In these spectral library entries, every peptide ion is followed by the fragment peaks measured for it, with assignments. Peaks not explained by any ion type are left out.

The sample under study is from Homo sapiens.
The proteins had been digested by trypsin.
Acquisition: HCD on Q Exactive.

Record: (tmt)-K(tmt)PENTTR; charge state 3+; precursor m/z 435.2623
[230.170,100] tag ion
[175.119,40] y1
[717.352,36] y6
[464.287,20] b4^2
[407.264,19] b3^2
[294.217,19] b1^2
[491.258,18] y4
[158.092,14] y1-NH3
[505.805,7] b5-H2O^2
[259.140,6] y2-NH3
Probability: 95%

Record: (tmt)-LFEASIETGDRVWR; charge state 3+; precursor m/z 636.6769
[230.170,100] tag ion
[777.435,59] b5
[175.119,56] y1
[619.365,43] b3
[690.402,41] b4
[120.081,35] Imm-F
[343.254,35] b1
[445.235,35] y7^2
[308.688,33] y4^2
[490.323,27] b2
[759.424,23] b5-H2O
[872.437,23] y7-NH3
[1001.478,22] y8-NH3
[315.259,22] a1
[460.267,21] y3
[771.390,19] y6-NH3
[277.118,16] FE internal
[599.341,16] y4-NH3
[361.198,15] y2
[783.389,13] y13^2
[645.333,13] y11^2
[159.092,11] Imm-W
[249.123,10] FE-CO internal
[616.369,9] y4
[158.092,9] y1-NH3
[749.439,8] a5
[724.882,8] b11^2
[1201.597,8] y10-NH3
[709.853,8] y12^2
[591.370,8] a3
Probability: 99%